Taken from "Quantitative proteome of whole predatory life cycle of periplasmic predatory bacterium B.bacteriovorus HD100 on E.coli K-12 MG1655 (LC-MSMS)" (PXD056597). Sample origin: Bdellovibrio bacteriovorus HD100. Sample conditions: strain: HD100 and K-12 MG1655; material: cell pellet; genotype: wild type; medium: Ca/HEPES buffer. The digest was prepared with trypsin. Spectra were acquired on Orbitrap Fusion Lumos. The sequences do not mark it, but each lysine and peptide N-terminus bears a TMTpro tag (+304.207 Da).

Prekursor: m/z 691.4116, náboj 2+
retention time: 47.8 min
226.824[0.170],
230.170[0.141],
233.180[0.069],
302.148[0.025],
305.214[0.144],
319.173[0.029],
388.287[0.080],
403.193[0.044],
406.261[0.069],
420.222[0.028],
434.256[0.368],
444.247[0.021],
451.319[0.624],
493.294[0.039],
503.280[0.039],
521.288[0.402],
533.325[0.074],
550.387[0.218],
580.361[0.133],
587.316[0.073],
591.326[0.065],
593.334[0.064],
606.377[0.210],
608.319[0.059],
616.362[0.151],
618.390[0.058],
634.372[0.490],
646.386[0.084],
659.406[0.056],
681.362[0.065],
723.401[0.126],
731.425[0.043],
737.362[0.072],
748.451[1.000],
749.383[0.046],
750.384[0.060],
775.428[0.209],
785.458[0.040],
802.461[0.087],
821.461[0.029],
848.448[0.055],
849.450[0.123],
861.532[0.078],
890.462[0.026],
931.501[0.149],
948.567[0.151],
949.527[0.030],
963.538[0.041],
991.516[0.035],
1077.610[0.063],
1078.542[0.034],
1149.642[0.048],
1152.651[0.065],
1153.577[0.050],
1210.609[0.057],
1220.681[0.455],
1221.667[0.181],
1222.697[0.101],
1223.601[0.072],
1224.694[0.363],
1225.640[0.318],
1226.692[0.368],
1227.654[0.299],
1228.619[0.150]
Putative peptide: ESLPAEK [99%]
Molecular formula: C49[13C]14H106N10[15N]4O19; Explained intensity: 46%; Backbone bonds with an ion: 6 of 6
Peak labels:
- y4, 748.451
- y1, 451.319
- b3, 634.372
- b2, 521.288
- b1, 434.256
- a3, 606.377
- b3-H2O, 616.362
- y6, 948.567
- b6, 931.501
- intact tag, 305.214
- y2, 580.361
- b5, 802.461
- y5, 861.532
- a1, 406.261
- b4, 731.425
- a2, 493.294
- b2-H2O, 503.280